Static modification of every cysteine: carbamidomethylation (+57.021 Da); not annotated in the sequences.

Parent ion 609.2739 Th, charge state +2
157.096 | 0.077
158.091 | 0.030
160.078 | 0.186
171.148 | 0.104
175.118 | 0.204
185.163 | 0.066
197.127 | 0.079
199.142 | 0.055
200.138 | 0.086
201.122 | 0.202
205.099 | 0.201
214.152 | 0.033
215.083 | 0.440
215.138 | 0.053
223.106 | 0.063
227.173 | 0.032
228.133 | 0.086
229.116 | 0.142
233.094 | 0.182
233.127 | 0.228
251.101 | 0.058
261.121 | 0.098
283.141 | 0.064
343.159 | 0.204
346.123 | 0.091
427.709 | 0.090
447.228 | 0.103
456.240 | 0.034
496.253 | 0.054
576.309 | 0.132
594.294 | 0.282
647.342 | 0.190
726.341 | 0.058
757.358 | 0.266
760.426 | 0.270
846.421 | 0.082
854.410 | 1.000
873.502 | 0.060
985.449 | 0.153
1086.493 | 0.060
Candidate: MTMPYFSNAR
Confidence in the match: 99%
Runners-up: none found
Modified residues: none
Elemental formula: C53H80N14O15S2
Explained intensity: 58%
Bond coverage: 7 of 9
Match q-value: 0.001
Stretches of unproven order: S7-A9
Ions assigned: 158.091 y1-NH3, 175.118 y1, 205.099 a2, 215.083 b2-H2O, 233.094 b2, 233.127 PY-CO internal, 261.121 PY internal, 346.123 b3-H2O, 427.709 y7^2+, 447.228 y4, 594.294 y5, 757.358 y6, 854.410 y7, 985.449 y8, 1086.493 y9
Probable co-eluting peptide: DLNILASGGVTR, 2+, precursor 608.34. Ions: 229.116 b2, 343.159 b3, 456.240 b4, 576.309 y6, 647.342 y7, 760.426 y8

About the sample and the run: Digested with trypsin. Mass spectrometer: Q Exactive.